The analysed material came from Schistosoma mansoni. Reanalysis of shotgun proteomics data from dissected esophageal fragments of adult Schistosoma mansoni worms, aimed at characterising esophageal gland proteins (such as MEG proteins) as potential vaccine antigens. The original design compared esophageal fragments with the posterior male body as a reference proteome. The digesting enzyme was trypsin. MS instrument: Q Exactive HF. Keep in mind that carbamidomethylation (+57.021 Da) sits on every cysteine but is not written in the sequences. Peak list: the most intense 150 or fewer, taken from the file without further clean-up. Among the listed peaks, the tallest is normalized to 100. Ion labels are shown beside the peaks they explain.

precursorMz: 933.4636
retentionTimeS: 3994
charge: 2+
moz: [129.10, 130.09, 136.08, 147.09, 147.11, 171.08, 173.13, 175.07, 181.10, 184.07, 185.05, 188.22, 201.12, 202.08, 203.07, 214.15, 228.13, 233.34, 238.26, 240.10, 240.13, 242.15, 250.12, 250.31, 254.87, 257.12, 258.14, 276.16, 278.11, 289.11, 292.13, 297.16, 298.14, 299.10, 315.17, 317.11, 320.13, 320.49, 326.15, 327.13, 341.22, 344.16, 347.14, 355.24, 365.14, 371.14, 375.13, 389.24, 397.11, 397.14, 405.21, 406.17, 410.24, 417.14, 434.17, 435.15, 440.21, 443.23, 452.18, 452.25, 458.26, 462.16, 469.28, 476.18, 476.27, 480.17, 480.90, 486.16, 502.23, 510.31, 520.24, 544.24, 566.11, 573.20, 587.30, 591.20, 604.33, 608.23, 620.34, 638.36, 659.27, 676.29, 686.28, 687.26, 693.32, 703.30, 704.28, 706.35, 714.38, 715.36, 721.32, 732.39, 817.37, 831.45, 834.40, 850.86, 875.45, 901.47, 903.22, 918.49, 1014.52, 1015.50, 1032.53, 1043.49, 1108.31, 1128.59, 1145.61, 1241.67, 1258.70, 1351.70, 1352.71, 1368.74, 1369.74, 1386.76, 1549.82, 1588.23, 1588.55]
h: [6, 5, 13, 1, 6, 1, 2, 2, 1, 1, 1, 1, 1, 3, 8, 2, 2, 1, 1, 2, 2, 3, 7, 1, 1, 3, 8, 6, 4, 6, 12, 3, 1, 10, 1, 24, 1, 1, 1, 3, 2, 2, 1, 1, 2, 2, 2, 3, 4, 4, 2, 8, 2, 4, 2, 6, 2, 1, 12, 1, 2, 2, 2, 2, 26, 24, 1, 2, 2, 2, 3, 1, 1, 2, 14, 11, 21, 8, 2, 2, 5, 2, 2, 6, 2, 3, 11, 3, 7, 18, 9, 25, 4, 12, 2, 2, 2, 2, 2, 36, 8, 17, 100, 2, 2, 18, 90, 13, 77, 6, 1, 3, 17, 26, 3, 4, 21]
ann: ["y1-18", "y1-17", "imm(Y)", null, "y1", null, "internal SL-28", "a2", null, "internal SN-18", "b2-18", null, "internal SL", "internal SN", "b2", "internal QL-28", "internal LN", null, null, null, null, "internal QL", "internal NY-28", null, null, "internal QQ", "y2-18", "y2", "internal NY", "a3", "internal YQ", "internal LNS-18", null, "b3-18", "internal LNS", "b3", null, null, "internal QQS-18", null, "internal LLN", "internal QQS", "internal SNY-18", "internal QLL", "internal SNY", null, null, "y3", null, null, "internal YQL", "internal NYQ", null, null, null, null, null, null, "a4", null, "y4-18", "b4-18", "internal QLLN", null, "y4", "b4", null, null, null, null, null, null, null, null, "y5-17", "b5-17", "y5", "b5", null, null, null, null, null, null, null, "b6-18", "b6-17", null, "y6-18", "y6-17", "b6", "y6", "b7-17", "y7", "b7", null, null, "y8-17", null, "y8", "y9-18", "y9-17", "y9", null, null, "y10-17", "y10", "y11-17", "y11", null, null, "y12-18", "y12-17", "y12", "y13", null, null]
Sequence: DSNYQLLNSVQQSLEK 0.99
Modified residues: none
Chemical formula: C79H128N22O30
Precursor error: -2.2 ppm
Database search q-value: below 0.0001
Measured neutral mass: 1864.913 Da